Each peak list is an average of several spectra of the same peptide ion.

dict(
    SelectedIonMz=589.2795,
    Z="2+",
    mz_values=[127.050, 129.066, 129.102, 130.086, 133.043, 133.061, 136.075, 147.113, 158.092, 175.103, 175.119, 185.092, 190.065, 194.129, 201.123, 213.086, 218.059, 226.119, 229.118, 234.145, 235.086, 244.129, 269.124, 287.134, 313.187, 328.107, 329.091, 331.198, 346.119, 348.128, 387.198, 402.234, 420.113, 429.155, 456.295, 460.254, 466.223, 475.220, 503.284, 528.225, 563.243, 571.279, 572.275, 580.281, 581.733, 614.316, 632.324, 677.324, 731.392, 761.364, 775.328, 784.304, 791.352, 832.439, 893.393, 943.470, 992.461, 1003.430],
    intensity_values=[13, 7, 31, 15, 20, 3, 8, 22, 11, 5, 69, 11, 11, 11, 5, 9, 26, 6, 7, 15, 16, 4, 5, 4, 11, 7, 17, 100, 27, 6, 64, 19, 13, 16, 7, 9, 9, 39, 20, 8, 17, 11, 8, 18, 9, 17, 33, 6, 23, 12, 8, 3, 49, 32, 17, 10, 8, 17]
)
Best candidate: C[Carbamidomethyl]GQTVETAPSK
P(correct): 99%
Modified residues: carbamidomethylation on C1
Molecular formula: C47H80N14O19S
Protein match: Putrescine export system ATP-binding protein SapD (sapD, P0AAH4)
Position in protein: 234-244
Residues whose order the peaks leave open: C1-G2
What each peak is:
* 129.102 = y1-H2O
* 130.086 = y1-NH3
* 133.043 = a1
* 147.113 = y1
* 185.092 = PS internal
* 190.065 = a2
* 201.123 = TV internal
* 218.059 = b2
* 229.118 = VE internal
* 234.145 = y2
* 269.124 = GQT-H2O internal
* 287.134 = GQT internal
* 313.187 = y3-H2O
* 328.107 = b3-H2O
* 329.091 = b3-NH3
* 331.198 = y3
* 346.119 = b3
* 402.234 = y4
* 429.155 = b4-H2O
* 503.284 = y5
* 528.225 = b5-H2O
* 614.316 = y6-H2O
* 632.324 = y6
* 731.392 = y7
* 832.439 = y8
* 943.470 = y9-NH3

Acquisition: The sample was taken from Escherichia coli. For these spectra the fragmentation method was HCD.